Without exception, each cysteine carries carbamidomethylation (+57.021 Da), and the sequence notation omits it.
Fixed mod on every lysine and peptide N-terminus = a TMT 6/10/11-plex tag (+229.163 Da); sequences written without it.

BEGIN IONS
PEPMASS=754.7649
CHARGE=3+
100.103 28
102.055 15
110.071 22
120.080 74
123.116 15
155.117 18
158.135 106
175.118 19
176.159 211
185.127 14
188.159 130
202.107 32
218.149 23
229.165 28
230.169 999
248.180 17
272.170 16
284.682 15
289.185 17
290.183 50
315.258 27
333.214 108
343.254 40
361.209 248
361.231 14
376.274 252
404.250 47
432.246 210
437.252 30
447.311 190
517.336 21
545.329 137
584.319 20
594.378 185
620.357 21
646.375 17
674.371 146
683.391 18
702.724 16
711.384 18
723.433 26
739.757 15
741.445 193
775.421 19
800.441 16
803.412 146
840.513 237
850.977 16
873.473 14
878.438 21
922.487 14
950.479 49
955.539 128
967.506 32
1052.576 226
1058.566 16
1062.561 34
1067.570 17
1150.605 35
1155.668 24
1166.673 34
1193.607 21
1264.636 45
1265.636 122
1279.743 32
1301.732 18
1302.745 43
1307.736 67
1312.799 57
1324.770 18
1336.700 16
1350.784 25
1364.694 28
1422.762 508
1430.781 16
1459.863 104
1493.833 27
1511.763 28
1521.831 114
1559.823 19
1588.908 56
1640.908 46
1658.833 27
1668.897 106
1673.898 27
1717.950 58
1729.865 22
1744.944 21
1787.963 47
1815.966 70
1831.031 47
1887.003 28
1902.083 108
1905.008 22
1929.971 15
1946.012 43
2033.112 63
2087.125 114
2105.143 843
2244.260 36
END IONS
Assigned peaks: y1 376.274 | y2 447.311 | y3 594.378 | y4 741.445 | y5 840.513 | y6 955.539 | y7 1312.799 | y8 1459.863 | y9 1588.908 | y10 1717.950 | y11 1831.031 | y12 1902.083 | b1 361.209 | b2 432.246 | b3 545.329 | b4 674.371 | b5 803.412 | b6 950.479 | b7 1307.736 | b8 1422.762 | b9 1521.831 | b10 1668.897 | b11 1815.966 | b12 1887.003 | y4-H2O 723.433 | a1 333.214 | a2 404.250 | a3 517.336 | a4 646.375 | a5 775.421 | a6 922.487 | a7 1279.743 | a9 1493.833 | a10 1640.908 | a11 1787.963 | internal-AL 185.127 | internal-FKD 620.357 | immonium E 102.055 | immonium F 120.080 | tag ion 230.169
Best hit: MALEEFKDVFFAK (near certain, 99%)
Modifications: only the fixed ones
Elemental formula: C99[13C]12H171N18[15N]3O26S
Error: -0.4 ppm
Share of listed intensity explained: 62%
Cleavages seen: 12 of 12
From protein: Thioredoxin domain-containing protein (NEMVEDRAFT_v1g162401, A7RT76)
Protein positions: 55-67
Observed mass: 2261.273 Da

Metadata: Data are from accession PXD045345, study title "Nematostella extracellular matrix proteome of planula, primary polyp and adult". organism=Nematostella vectensis. The sample: material: decellularized mesoglea (extracellular matrix). For digestion, trypsin was used. Mass spectrometer used: Q Exactive.